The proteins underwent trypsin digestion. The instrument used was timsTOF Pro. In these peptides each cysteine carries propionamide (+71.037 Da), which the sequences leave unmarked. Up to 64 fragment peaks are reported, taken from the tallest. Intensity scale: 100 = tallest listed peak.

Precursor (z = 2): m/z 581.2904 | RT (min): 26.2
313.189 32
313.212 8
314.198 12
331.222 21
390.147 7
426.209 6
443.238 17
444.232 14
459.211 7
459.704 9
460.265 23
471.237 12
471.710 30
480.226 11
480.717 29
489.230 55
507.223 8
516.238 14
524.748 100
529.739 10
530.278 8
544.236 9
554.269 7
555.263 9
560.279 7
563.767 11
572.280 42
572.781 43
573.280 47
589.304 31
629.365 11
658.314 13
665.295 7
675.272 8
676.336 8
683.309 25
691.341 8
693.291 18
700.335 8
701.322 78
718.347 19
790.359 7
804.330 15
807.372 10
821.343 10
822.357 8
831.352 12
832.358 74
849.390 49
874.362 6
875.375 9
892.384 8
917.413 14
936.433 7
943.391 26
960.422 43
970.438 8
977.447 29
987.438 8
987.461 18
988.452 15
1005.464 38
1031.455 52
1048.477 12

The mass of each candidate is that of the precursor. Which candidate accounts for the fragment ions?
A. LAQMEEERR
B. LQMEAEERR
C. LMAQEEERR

A, LAQMEEERR. In terms of matched b and y ions, the counts are 14 for A, 8 for B and 10 for C.

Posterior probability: 99%
Ion assignments: y8^2+ 524.748, y5-NH3 701.322, y6-NH3 832.358, y7^2+ 489.230, y8-NH3 1031.455, y6 849.390, b5 573.280, precursor-NH3^2+ 572.781, y7-NH3 960.422, precursor-H2O^2+ 572.280, b3 313.189, y4 589.304, y7-NH3^2+ 480.717, y7 977.447, y3 460.265, y2 331.222, y5 718.347, b8 987.461, y3-NH3 443.238, y8-NH3^2+ 516.238, b4 444.232, y8 1048.477, y2-NH3 314.198, b7 831.352, y7-H2O^2+ 480.226, internal EEER 544.236, b5-H2O 555.263, b8-NH3 970.438, y2-H2O 313.212, y5-H2O 700.335, b4-H2O 426.209